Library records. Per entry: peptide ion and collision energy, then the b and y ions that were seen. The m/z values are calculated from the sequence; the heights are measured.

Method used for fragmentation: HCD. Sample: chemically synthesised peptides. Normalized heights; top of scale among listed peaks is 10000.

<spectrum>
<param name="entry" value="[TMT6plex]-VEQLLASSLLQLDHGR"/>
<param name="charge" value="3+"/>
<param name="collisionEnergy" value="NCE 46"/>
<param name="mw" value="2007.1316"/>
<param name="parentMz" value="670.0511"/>
<peak_mz>175.119 185.103 232.140 329.239 369.199 458.281 484.226 586.340 597.310 699.424 725.369 812.508 838.453 883.545 951.537 970.577 1038.569 1057.609 1125.601 1196.638</peak_mz>
<I>1500 100 900 1400 7100 3401 700 10000 1000 7798 1100 2000 1000 900 300 300 300 100 300 300</I>
<annotation>"y_1" "y_3++" "y_2" "b_1" "y_3" "b_2" "y_4" "b_3" "y_5" "b_4" "y_6" "b_5" "y_7" "b_6" "y_8" "b_7" "y_9" "b_8" "y_10" "y_11"</annotation>
</spectrum>

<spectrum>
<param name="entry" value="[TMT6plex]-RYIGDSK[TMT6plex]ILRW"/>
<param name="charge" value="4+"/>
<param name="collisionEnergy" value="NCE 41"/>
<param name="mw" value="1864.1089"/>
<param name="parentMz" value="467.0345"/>
<peak_mz>193.639 205.097 275.171 331.713 360.224 361.198 386.271 417.737 426.924 461.253 464.619 474.282 502.313 516.332 549.335 573.845 587.366 602.356 639.882 658.898 696.424 740.430 834.467 921.499</peak_mz>
<I>4099 500 800 400 400 1000 1000 10000 4900 1100 3799 1899 2600 3501 1600 1000 3301 4199 2200 600 1000 700 2200 1600</I>
<annotation>"b_1++" "y_1" "b_2++" "b_3++" "b_4++" "y_2" "b_1" "b_5++" "b_7+++" "b_6++" "b_8+++" "y_3" "b_9+++" "y_6++" "b_2" "y_7++" "y_4" "y_8++" "b_7++" "y_9++" "b_8++" "y_10++" "b_5" "b_6"</annotation>
</spectrum>

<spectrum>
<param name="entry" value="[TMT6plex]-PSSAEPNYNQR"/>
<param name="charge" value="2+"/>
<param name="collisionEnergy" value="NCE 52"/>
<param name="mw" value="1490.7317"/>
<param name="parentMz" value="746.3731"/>
<peak_mz>175.119 303.178 414.255 417.220 501.287 572.324 580.284 694.327 701.367 791.379 798.419 912.462</peak_mz>
<I>10000 2800 4600 1300 9399 7700 1300 600 8101 3501 600 1200</I>
<annotation>"y_1" "y_2" "b_2" "y_3" "b_3" "b_4" "y_4" "y_5" "b_5" "y_6" "b_6" "b_7"</annotation>
</spectrum>

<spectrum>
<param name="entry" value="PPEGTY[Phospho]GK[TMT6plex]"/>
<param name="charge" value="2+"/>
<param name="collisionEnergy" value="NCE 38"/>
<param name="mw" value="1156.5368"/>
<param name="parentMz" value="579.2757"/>
<peak_mz>195.113 324.155 376.276 389.191 433.297 482.225 530.749 676.327 777.375 834.396 963.439</peak_mz>
<I>1300 1700 2300 1700 4199 1300 10000 1801 1500 4199 1100</I>
<annotation>"b_2" "b_3" "y_1" "y_4++" "y_2" "b_5" "y_7++" "y_3" "y_4" "y_5" "y_6"</annotation>
</spectrum>

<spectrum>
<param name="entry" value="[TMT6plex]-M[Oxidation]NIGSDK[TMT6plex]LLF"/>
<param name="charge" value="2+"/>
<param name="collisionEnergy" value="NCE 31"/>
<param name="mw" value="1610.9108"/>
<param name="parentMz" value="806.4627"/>
<peak_mz>166.086 377.206 491.249 604.333 610.839 667.381 723.923 749.512 863.413 864.539 951.571 1008.593 1121.677 1235.720</peak_mz>
<I>500 2300 1300 1700 1500 5098 10000 10000 4199 1300 1300 7002 2100 4199</I>
<annotation>"y_1" "b_1" "b_2" "b_3" "b_7++" "b_8++" "b_9++" "y_4" "b_6" "y_5" "y_6" "y_7" "y_8" "y_9"</annotation>
</spectrum>